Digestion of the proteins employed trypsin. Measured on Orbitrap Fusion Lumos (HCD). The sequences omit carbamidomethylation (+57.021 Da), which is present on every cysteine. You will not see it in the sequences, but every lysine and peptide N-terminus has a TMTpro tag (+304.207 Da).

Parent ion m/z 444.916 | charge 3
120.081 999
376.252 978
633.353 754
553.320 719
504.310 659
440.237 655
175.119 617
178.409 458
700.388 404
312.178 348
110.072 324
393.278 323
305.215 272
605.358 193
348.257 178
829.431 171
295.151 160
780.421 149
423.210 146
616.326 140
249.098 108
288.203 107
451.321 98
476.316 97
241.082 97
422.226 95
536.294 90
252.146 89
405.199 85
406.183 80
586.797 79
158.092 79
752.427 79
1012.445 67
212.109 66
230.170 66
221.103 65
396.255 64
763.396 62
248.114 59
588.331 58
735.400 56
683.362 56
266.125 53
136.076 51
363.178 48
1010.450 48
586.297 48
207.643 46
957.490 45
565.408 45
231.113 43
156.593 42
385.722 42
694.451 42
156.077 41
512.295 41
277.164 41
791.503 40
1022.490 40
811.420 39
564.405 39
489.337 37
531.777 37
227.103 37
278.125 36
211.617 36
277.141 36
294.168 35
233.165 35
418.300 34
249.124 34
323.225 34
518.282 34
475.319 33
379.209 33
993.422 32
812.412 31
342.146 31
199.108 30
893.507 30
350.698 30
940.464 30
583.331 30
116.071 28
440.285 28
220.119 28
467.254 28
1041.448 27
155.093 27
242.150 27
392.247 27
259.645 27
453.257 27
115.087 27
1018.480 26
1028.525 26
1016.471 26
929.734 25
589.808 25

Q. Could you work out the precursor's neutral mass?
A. 1331.726 Da, from (m/z − 1.00728) × 3.

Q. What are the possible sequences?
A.
  AQEFLQHR | 0.99

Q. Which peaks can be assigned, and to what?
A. 175.119 -> y1, 312.178 -> y2, 156.593 -> y2^2+, 440.237 -> y3, 553.320 -> y4, 277.164 -> y4^2+, 700.388 -> y5, 350.698 -> y5^2+, 829.431 -> y6, 957.490 -> y7, 376.252 -> b1, 504.310 -> b2, 633.353 -> b3, 780.421 -> b4, 893.507 -> b5, 158.092 -> y1-17, 294.168 -> y2-18, 295.151 -> y2-17, 422.226 -> y3-18, 423.210 -> y3-17, 212.109 -> y3-17^2+, 536.294 -> y4-17, 683.362 -> y5-17, 811.420 -> y6-18, 812.412 -> y6-17, 940.464 -> y7-17, 616.326 -> b3-17, 763.396 -> b4-17, 348.257 -> a1, 476.316 -> a2, 605.358 -> a3, 752.427 -> a4, 242.150 -> int. LQ, 266.125 -> int. QH, 379.209 -> int. LQH, 110.072 -> imm. H, 120.081 -> imm. F, 305.215 -> tag ion

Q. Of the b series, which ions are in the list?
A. b1, b2, b3, b4 and b5.

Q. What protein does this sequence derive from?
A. Actin-related protein 8 (ACTR8, Q9H981), residues 547 to 554.

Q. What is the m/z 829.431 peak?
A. The peak at m/z 829.431 is assigned to y6, which represents the last 6 residues (EFLQHR), charge 1+.

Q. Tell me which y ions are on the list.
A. y1, y2, y3, y4, y5, y6 and y7.